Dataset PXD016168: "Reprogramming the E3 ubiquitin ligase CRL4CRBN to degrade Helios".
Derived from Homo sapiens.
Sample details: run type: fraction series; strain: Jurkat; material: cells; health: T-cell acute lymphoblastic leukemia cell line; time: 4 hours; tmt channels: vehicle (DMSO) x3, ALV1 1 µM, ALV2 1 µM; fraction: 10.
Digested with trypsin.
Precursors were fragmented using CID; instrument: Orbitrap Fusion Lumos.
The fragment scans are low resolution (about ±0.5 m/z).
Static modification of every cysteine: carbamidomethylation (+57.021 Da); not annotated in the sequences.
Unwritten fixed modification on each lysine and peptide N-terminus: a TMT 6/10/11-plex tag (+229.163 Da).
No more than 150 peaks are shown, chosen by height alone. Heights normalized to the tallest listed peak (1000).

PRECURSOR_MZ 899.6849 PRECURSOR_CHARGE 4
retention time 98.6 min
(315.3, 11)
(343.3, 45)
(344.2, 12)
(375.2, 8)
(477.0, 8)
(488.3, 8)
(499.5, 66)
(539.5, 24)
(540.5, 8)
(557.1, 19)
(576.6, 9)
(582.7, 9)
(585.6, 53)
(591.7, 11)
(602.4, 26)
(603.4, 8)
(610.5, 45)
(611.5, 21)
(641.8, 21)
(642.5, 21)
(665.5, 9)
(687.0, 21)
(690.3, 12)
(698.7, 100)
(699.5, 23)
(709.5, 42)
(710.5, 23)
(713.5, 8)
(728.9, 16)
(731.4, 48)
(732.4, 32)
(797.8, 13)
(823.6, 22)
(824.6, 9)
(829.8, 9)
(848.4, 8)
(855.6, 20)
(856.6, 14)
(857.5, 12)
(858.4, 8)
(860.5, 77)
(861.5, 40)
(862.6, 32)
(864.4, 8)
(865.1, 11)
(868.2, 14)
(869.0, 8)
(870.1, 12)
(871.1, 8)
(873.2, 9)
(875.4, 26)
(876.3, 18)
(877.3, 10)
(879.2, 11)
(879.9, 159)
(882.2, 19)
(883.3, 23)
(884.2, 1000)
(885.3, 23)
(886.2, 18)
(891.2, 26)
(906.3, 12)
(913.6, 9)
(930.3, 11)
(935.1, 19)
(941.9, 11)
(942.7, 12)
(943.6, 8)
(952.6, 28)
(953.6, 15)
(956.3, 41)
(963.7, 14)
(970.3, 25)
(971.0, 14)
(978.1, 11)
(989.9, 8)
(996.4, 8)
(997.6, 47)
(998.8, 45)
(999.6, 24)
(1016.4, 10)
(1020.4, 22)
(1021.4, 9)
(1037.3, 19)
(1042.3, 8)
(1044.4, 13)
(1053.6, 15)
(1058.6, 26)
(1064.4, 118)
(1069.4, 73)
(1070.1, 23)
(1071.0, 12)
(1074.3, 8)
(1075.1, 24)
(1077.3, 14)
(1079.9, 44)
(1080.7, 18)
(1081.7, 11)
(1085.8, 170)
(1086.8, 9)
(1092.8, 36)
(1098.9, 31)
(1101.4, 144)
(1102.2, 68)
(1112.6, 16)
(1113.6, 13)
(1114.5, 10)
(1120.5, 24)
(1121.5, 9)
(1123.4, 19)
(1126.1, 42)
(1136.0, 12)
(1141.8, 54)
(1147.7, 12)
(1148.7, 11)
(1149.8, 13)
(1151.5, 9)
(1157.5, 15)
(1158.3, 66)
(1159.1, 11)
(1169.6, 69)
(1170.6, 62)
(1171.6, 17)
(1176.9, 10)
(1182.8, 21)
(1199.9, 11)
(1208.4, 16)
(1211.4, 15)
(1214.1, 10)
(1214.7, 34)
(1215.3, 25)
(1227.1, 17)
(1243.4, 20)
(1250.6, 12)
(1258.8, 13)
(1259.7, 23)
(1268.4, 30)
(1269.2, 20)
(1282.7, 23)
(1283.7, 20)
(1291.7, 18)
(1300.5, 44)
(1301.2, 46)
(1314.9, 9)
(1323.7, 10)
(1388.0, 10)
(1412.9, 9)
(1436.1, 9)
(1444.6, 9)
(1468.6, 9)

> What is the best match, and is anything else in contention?
#1 LPVAVNEQTGNGERDEM[Oxidation]DLLGDHEENLAER (0.99)

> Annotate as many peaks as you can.
1101.4  b18++
698.7  y12++
860.5  y7
1169.6  y10
731.4  y6
997.6  y8
343.3  b1
610.5  b4
709.5  b5
861.5  y7 isotope
952.6  b7
602.4  y5
539.5  b3
1282.7  y11
710.5  b5 isotope
823.6  b6
611.5  b4 isotope
1283.7  y11 isotope
953.6  b7 isotope
824.6  b6 isotope
540.5  b3 isotope
603.4  y5 isotope